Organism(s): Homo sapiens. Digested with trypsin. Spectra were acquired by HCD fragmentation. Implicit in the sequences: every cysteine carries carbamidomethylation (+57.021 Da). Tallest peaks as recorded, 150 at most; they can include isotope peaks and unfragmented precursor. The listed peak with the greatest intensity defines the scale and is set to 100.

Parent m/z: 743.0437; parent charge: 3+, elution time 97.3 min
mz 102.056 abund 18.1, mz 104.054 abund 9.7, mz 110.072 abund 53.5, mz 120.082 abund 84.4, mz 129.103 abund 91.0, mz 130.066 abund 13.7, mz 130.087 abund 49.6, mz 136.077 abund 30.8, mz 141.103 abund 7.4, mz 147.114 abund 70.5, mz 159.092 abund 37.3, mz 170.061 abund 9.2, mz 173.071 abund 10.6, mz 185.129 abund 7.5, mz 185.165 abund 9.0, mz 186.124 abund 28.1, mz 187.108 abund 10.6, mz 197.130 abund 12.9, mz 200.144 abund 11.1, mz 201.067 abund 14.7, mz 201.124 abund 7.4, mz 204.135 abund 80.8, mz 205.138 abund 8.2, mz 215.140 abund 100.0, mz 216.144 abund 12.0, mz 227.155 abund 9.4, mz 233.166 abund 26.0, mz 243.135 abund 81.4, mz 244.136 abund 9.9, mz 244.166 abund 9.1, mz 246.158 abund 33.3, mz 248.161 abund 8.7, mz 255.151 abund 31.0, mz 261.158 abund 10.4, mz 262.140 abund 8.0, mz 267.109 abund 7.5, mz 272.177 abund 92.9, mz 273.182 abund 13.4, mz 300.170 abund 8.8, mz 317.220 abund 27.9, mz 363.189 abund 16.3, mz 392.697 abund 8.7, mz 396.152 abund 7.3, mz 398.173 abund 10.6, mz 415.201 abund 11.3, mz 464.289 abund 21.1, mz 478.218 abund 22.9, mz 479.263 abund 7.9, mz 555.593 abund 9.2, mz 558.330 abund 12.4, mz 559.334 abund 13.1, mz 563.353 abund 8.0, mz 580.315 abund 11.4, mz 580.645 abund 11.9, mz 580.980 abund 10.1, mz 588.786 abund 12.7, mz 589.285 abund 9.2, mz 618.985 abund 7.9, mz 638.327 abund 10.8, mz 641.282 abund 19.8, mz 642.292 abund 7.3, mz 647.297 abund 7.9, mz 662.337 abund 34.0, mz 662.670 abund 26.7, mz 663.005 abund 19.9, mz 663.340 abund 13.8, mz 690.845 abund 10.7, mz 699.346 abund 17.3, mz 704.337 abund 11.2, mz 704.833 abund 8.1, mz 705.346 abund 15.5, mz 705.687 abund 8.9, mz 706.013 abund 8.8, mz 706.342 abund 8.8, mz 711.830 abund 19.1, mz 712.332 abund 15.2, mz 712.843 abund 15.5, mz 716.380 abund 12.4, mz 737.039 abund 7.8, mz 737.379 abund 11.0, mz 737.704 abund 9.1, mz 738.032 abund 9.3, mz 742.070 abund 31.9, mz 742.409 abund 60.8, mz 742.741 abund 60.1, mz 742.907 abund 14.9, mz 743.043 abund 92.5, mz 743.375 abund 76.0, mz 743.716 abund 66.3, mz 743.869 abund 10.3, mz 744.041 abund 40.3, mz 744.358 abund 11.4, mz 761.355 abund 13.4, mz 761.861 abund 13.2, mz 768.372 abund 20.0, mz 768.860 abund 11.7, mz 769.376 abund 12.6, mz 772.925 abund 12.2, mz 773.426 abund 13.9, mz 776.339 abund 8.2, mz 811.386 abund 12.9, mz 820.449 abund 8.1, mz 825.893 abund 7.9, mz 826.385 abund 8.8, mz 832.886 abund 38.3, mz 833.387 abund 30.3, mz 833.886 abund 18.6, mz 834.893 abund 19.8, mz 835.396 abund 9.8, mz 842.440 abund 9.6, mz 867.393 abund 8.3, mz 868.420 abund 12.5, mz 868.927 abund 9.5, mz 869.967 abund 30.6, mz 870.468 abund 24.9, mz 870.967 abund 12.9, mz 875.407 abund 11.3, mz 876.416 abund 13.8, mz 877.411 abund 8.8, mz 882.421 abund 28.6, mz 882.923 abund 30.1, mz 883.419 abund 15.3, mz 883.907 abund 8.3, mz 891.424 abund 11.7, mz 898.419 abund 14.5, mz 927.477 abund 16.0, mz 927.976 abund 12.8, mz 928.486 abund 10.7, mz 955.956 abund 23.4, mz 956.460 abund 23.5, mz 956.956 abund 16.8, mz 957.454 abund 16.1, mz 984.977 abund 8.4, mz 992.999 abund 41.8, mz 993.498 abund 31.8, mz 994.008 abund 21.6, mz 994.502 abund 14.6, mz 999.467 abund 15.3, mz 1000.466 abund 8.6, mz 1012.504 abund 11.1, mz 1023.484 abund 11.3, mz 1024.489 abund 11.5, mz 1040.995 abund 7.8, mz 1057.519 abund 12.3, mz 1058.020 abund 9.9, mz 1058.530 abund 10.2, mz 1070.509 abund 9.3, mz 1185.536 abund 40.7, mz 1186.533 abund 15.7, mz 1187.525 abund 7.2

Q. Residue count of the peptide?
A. The peptide is 19 residues long.

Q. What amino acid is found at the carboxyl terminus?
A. Lysine, symbol K.

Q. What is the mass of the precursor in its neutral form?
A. The value is 2226.109 Da, the product of (m/z − 1.00728) and 3.

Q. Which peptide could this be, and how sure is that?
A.
#1 LEMDGHLNRGFHQEVFLGK	99%

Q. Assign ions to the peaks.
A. imm(E) (102.056), imm(M) (104.054), imm(H) (110.072), imm(F) (120.082), y1-H2O (129.103), y1-NH3 (130.087), y1 (147.114), y2-H2O (186.124), y2-NH3 (187.108), y2 (204.135), y2 iso1 (205.138), a2 (215.140), a2 iso1 (216.144), internal-FL-CO (233.166), b2 (243.135), b2 iso1 (244.136), internal-FL (261.158), y3 (317.220), y4 (464.289), y8^2+ (479.263), y5 (563.353), y17^3+ (662.337), y17^3+ iso1 (662.670), y17^3+ iso2 (663.005), y17^3+ iso3 (663.340), b12^2+ (704.337), b12^2+ iso1 (704.833), y18^3+ (705.346), y12^2+ (716.380), prec-H2O^3+ (737.039), prec-H2O^3+ iso1 (737.379), prec^3+ (743.043), prec^3+ iso1 (743.375), prec^3+ iso2 (743.716), b13^2+ (768.372), y13^2+ (772.925), y13^2+ iso1 (773.426), b14^2+ (832.886), b14^2+ iso1 (833.387), b14^2+ iso2 (833.886), y15^2+ (869.967), y15^2+ iso1 (870.468), y15^2+ iso2 (870.967), b15^2+ (882.421), b15^2+ iso1 (882.923), b15^2+ iso2 (883.419), y16^2+ (927.477), y16^2+ iso1 (927.976), y16^2+ iso2 (928.486), b16^2+ (955.956), b16^2+ iso1 (956.460), b16^2+ iso2 (956.956), b16^2+ iso3 (957.454), y17^2+ (992.999), y17^2+ iso1 (993.498), y17^2+ iso2 (994.008), y17^2+ iso3 (994.502), b17^2+ (1012.504), y18^2+ (1057.519), y18^2+ iso1 (1058.020), y18^2+ iso2 (1058.530)